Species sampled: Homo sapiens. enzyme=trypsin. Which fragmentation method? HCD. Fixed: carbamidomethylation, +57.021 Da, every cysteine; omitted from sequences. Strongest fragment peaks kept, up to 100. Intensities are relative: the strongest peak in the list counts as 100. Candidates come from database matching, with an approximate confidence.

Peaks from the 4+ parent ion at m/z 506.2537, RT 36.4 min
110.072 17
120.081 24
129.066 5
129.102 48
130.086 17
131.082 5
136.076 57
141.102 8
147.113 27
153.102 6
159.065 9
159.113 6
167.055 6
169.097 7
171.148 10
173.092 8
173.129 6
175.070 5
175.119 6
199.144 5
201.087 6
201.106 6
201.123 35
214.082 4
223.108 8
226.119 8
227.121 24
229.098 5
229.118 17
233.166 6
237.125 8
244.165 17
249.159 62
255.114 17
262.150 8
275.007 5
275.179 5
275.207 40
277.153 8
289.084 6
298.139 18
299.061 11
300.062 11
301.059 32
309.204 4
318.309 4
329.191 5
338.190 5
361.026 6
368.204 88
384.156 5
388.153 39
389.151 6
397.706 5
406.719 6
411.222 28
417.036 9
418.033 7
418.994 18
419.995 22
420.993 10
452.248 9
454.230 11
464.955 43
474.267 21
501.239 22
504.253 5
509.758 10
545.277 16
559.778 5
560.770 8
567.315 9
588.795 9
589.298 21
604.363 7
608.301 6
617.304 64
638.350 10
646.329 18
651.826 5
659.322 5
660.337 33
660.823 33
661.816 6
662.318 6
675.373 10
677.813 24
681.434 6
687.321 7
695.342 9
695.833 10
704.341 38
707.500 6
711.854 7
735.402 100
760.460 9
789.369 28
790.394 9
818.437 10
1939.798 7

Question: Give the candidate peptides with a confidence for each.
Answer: {"VECILSSGSADLDERDKK": 0.90}

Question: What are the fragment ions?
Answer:
147.113 → y1
275.207 → y2
675.373 → y5
338.190 → y5^2
790.394 → y6
452.248 → y7^2
509.758 → y8^2
545.277 → y9^2
588.795 → y10^2
617.304 → y11^2
660.823 → y12^2
704.341 → y13^2
229.118 → b2
389.151 → b3
789.369 → b7
129.102 → y1-H2O
130.086 → y1-NH3
329.191 → y5-H2O^2
501.239 → y8-NH3^2
608.301 → y11-H2O^2
651.826 → y12-H2O^2
695.342 → y13-H2O^2
695.833 → y13-NH3^2
201.123 → a2

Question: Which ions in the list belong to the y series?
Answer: y1, y2, y5, y6, y7, y8, y9, y10, y11, y12 and y13.

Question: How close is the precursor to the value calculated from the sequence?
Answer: Expected m/z 506.2507; deviation +6.0 ppm.